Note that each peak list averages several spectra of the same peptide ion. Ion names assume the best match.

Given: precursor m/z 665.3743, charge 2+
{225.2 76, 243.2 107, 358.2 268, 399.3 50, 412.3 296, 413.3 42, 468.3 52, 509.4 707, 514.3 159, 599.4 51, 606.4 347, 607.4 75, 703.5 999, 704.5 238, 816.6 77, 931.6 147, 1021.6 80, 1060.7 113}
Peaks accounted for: y4 (412.3), y5 +P (509.4), y6 +P (606.4), y7 +P (703.5), y8 +I (816.6), y9 +D (931.6), y10 +E (1060.7), b4 (399.3), b5 +D (514.3), a6 (599.4), y4 isotope (413.3), y6 isotope (607.4), y7 isotope (704.5)
Candidate peptides:
1. GVIEDIPPPPPAK - 99%
Mods: none; Chemical formula: C62H100N14O18; Calculated mass: 1328.7340 Da; Order taken from the database: G1-I3, P10-K13

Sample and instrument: Organism of origin: Zea mays. Precursor fragmentation: HCD. MS2 resolution: low (0.5 m/z tolerance).